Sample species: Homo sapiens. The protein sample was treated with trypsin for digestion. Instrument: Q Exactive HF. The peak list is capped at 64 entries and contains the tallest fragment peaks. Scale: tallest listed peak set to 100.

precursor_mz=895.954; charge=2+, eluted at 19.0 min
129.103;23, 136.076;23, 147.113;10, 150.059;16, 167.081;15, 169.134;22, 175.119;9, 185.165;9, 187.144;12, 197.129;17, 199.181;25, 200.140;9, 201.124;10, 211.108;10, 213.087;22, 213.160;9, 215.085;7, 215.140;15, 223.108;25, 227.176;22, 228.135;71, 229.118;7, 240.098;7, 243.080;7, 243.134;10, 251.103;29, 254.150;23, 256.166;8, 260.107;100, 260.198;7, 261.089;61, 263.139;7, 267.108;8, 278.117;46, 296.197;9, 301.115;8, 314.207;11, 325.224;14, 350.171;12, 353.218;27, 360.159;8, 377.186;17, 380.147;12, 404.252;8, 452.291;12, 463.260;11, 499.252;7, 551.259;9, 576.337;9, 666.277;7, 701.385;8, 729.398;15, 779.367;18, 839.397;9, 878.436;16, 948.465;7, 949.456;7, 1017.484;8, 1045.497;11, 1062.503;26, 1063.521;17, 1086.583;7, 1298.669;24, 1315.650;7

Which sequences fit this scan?
- LLSYVDAEGNPVGVVQM, probability 99%

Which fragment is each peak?
136.076 (Imm-Y); 150.059 (y1); 199.181 (a2); 227.176 (b2); 254.150 (int PVG); 256.166 (int VGV); 260.107 (y2-H2O); 261.089 (y2-NH3); 278.117 (y2); 296.197 (b3-H2O); 301.115 (int EGN); 314.207 (b3); 350.171 (int SYV); 353.218 (int PVGV); 360.159 (y3-NH3); 377.186 (y3); 576.337 (b5); 729.398 (y7); 948.465 (b9); 1045.497 (b10-NH3); 1062.503 (b10); 1315.650 (b13)

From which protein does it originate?
Collagen alpha-1(V) chain (COL5A1, P20908), residues 1712 to 1728.

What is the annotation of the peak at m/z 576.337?
Ion b5 is the peak at m/z 576.337: the first 5 residues (LLSYV), charge 1+.